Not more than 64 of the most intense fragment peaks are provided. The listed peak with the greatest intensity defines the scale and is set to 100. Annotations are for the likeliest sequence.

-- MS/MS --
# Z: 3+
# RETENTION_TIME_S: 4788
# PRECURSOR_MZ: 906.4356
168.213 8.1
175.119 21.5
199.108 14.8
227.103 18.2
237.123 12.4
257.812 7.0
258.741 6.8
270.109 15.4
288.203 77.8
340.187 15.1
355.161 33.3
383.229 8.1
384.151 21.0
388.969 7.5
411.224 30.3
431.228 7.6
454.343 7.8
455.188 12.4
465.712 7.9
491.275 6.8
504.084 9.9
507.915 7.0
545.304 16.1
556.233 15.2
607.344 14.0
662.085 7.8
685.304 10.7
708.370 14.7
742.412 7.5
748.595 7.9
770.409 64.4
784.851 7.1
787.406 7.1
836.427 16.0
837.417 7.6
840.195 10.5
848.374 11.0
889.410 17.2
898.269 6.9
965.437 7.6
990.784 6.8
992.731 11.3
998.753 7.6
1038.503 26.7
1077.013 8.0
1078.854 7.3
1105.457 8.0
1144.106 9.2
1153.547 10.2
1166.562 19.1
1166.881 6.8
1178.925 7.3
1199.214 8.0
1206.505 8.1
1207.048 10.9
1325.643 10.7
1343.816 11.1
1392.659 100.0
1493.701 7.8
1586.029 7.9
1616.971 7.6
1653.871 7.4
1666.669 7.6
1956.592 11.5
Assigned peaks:
ion	m/z
y12	1392.659
y2	288.203
b7	770.409
int PEQ	355.161
b4	411.224
y9	1038.503
y1	175.119
int PGDN	384.151
y10	1166.562
int EP	227.103
y5	545.304
y7	836.427
int PGD	270.109
int PGDNAT	556.233
int PLE	340.187
int TP	199.108
y6	708.370
b6	607.344
int PGDNA	455.188
b13	1325.643
b11	1153.547
a4	383.229
y13	1493.701
y18-H2O²⁺	965.437
a7	742.412
Possible peptides:
* APLEPVYPGDNATPEQMAQYAADLR 99%
Modifications: none | Chemical formula: C119H181N31O40S | Theoretical neutral mass: 2716.2803 Da | Share of listed intensity explained: 64% | Precursor neutral mass: 2716.285 Da | Residues whose order the peaks leave open: A1-E4, P5-V6, P8-N11, P14-E15, M17-A18, A21-D23

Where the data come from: Sample from Homo sapiens. Ions fragmented via HCD.